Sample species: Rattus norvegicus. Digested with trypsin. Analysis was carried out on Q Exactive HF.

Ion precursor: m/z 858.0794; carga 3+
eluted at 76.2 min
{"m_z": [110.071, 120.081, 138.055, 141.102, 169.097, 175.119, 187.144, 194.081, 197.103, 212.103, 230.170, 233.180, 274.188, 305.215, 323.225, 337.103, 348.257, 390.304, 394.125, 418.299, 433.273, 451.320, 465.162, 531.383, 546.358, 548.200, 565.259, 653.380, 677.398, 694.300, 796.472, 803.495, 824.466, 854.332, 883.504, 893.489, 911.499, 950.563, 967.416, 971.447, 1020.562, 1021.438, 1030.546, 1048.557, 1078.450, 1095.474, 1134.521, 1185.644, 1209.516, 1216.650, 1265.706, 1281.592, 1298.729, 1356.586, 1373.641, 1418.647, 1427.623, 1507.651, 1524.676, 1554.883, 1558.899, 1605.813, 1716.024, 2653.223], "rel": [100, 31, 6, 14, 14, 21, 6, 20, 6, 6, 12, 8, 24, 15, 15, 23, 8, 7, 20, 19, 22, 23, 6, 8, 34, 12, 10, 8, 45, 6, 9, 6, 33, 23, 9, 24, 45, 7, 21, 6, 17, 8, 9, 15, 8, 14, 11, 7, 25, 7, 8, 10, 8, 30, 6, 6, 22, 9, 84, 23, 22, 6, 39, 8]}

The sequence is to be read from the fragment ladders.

Precursor at m/z 858.0794 and 3+, hence neutral mass 2571.216 Da.

y series (read from the C-terminus; start 19.018, water plus a proton):
y1 175.119: +156.101 = R
y 565.259: +390.140 = an open gap
y 694.300: +129.041 = E
y 854.332: +160.032 = C(+57.02)
y 967.416: +113.084 = L/I
y 1095.474: +128.058 = Q
y 1209.516: +114.042 = N
y 1356.586: +147.070 = F
y 1427.623: +71.037 = A
y 1524.676: +97.053 = P
From: last y ion; to: whole peptide (MH+); difference: 1047.55 = an open gap

Start at 1.007 (a proton) and follow the b series from the N-terminus:
b1 433.273: +432.266 = Q with the terminal +304.21
b2 546.358: +113.085 = L/I
b3 677.398: +131.040 = M
b4 824.466: +147.068 = F
b5 911.499: +87.033 = S
b6 1048.557: +137.058 = H
b8 1216.650: +168.093 = a gap consistent with A + P
b 1605.813: +389.163 = an open gap

From these steps alone: [TMTpro]-QLMFSHPAFNQLC[Carbamidomethyl]E<gap 390.140>R. Any L could be I.

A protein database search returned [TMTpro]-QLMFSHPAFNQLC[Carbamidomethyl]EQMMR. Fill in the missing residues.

The gap of 390.140 is QMM, calculated 390.140.
Its calculated mass is 2571.218 Da, and the precursor gives 2571.216.

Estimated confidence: secure, 99%
Assigned peaks: 110.071 = immonium H, 120.081 = immonium F, 141.102 = internal-PA-CO, 169.097 = internal-PA, 175.119 = y(1)+, 305.215 = intact tag, 433.273 = b(1)+, 546.358 = b(2)+, 565.259 = y(4)+, 677.398 = b(3)+, 694.300 = y(5)+, 796.472 = a(4)+, 824.466 = b(4)+, 854.332 = y(6)+, 883.504 = a(5)+, 893.489 = b(5)-H2O+, 911.499 = b(5)+, 967.416 = y(7)+, 1020.562 = a(6)+, 1030.546 = b(6)-H2O+, 1048.557 = b(6)+, 1078.450 = y(8)-NH3+, 1095.474 = y(8)+, 1209.516 = y(9)+, 1216.650 = b(8)+, 1356.586 = y(10)+, 1427.623 = y(11)+, 1507.651 = y(12)-NH3+, 1524.676 = y(12)+, 1605.813 = b(11)+